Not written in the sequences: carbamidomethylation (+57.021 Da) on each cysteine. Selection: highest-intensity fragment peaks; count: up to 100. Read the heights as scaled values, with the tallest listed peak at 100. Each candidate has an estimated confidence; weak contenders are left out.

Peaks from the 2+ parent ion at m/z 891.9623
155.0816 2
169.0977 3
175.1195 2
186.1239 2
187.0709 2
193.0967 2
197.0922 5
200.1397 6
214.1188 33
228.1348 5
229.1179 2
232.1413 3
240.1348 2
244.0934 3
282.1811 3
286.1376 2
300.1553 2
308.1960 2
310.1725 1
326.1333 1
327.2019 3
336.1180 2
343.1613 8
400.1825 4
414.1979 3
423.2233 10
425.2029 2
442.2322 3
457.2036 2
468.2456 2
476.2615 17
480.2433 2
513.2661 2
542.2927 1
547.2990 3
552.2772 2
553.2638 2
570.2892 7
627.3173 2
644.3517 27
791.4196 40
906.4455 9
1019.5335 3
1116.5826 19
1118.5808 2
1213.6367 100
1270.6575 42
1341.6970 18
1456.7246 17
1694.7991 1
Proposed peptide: VNIDAGPPLDFPAPFGR (confidence 99%)
Molecular formula: C83H123N21O23
Calculated monoisotopic mass: 1781.9101 Da
Matched intensity: 94%
Bonds covered: 14 of 16
Neutral mass: 1781.910 Da
Peak annotations: 155.08 -> int. GP, 169.10 -> int. PA, 175.12 -> y1+, 186.12 -> a2+, 187.07 -> int. DA, 197.09 -> b2-NH3+, 200.14 -> int. NI-CO, 214.12 -> b2+, 228.13 -> int. NI, 229.12 -> int. ID, 232.14 -> y2+, 244.09 -> int. DAG, 300.16 -> int. IDA, 308.20 -> int. PPL, 310.17 -> b3-NH3+, 327.20 -> b3+, 343.16 -> int. NID, 414.20 -> int. NIDA, 423.22 -> int. PPLD, 425.20 -> b4-NH3+, 442.23 -> b4+, 476.26 -> y4+, 513.27 -> b5+, 542.29 -> a6+, 547.30 -> y5+, 552.28 -> b6-H2O+, 553.26 -> b6-NH3+, 570.29 -> b6+, 644.35 -> y6+, 791.42 -> y7+, 906.45 -> y8+, 1019.53 -> y9+, 1116.58 -> y10+, 1213.64 -> y11+, 1270.66 -> y12+, 1341.70 -> y13+, 1456.72 -> y14+

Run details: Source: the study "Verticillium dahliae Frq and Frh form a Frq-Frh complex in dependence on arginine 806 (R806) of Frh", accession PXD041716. This one is from Verticillium dahliae JR2. Protein cleavage by trypsin. Which instrument? Q Exactive HF. Fragments with a clear isotope pattern were recalculated as singly charged ions.